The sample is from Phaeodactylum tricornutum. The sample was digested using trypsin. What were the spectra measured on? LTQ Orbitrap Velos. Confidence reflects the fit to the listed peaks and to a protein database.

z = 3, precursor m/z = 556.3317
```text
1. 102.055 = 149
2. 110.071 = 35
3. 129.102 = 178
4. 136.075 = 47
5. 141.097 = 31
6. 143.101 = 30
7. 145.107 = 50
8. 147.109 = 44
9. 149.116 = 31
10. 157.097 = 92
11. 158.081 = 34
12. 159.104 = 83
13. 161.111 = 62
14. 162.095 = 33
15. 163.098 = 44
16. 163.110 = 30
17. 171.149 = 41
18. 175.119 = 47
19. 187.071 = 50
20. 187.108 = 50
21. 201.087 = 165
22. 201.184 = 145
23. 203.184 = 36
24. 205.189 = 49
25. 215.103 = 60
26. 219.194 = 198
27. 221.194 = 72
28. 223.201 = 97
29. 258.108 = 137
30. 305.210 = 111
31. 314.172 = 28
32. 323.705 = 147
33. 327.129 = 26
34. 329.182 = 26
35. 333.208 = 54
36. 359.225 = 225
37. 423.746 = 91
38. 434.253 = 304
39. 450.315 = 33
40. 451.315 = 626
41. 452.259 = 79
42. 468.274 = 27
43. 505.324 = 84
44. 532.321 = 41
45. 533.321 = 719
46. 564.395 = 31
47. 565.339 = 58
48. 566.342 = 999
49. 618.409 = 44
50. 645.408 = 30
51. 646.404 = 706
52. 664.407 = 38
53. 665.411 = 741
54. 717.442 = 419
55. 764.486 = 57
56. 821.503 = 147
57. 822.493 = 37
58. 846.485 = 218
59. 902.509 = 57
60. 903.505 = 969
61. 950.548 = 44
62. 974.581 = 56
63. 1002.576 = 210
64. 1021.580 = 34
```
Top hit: [iTRAQ8plex]-EVIAEGVVDK[iTRAQ8plex] 0.99
Monoisotopic mass: 1665.9763 Da; Matched intensity: 77%; Organism: Phaeodactylum tricornutum; Measured neutral mass: 1665.973 Da; Residues the ladder does not order: none
Annotation: 102.055 = Imm-E | 129.102 = int(GV-CO) | 157.097 = int(GV) | 187.071 = int(EG) | 187.108 = int(VD-CO) | 201.087 = int(AE) | 215.103 = int(VD) | 258.108 = int(AEG) | 305.210 = tag ion | 314.172 = int(IAE) | 333.208 = y3^2 | 434.253 = b1 | 451.315 = y1 | 505.324 = a2 | 533.321 = b2 | 566.342 = y2 | 618.409 = a3 | 646.404 = b3 | 665.411 = y3 | 717.442 = b4 | 764.486 = y4 | 821.503 = y5 | 846.485 = b5 | 903.505 = b6 | 950.548 = y6 | 974.581 = a7 | 1002.576 = b7 | 1021.580 = y7